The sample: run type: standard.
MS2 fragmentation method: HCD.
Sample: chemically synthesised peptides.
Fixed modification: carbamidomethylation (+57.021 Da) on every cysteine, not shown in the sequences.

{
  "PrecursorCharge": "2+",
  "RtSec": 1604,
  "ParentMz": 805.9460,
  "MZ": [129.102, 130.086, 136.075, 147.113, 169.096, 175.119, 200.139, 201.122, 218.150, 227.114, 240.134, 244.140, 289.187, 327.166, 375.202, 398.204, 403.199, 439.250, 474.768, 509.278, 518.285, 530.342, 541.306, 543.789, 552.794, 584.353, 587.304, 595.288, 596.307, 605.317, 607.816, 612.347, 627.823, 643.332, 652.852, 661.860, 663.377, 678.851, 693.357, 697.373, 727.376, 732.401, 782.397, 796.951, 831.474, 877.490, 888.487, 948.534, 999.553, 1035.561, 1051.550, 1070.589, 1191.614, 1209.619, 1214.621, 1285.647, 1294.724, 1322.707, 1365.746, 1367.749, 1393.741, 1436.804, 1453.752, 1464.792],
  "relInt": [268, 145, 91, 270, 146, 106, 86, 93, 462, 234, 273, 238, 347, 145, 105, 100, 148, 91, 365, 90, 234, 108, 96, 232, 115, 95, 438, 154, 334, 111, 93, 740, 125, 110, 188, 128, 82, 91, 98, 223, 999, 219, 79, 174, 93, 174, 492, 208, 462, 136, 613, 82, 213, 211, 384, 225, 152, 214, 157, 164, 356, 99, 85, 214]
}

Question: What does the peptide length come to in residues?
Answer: Residues: 17.

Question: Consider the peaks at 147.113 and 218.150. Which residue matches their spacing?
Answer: For a gap of 71.037, the match is alanine (A), with residue mass 71.037.

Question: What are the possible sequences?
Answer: SRPSLAPPAASSSLAAK, 0.99

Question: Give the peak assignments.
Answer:
| m/z | ion |
|---|---|
| 129.102 | y1-H2O |
| 130.086 | y1-NH3 |
| 147.113 | y1 |
| 169.096 | int AP |
| 200.139 | y2-H2O |
| 201.122 | y2-NH3 |
| 218.150 | y2 |
| 227.114 | b2-NH3 |
| 240.134 | int PAA |
| 244.140 | b2 |
| 289.187 | y3 |
| 327.166 | int PAAS |
| 439.250 | b9++ |
| 474.768 | b10++ |
| 509.278 | b11-H2O++ |
| 518.285 | b11++ |
| 541.306 | b5 |
| 552.794 | b12-H2O++ |
| 584.353 | a6 |
| 596.307 | b13-H2O++ |
| 605.317 | b13++ |
| 612.347 | b6 |
| 652.852 | b14-H2O++ |
| 661.860 | b14++ |
| 663.377 | y7 |
| 697.373 | b15++ |
| 796.951 | precursor-H2O++ |
| 877.490 | b9 |
| 948.534 | b10 |
| 999.553 | y11 |
| 1035.561 | b11 |
| 1070.589 | y12 |
| 1191.614 | b13-H2O |
| 1209.619 | b13 |
| 1322.707 | b14 |
| 1365.746 | a15 |
| 1367.749 | y15 |
| 1393.741 | b15 |
| 1464.792 | b16 |